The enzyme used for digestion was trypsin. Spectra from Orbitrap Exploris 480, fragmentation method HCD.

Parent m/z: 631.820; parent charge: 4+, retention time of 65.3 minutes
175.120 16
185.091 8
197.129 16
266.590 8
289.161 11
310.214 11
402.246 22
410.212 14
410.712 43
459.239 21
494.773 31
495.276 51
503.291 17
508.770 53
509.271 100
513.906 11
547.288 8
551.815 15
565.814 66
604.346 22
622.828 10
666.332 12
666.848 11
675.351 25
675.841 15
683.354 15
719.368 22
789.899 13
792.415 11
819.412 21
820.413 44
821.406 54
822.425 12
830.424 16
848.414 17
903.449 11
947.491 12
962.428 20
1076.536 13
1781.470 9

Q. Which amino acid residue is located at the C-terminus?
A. Residue: arginine (R).

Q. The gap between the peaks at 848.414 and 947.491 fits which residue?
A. That is a gap of 99.077, so it matches valine (V) (residue mass 99.068).

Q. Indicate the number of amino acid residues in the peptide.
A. Residue count: 21.

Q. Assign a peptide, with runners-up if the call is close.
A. {"EKLRQDLEAEHVEVEDTTLNR": "99%"}

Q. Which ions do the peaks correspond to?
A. [(175.120, "y1"), (289.161, "y2"), (402.246, "y3"), (503.291, "y4"), (604.346, "y5"), (719.368, "y6"), (848.414, "y7"), (947.491, "y8"), (1076.536, "y9"), (675.351, "b11 2+"), (903.449, "b15 2+"), (666.332, "b11-H2O 2+"), (830.424, "b14-NH3 2+")]

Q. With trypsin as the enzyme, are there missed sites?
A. 2, C-terminal to K2 and R4.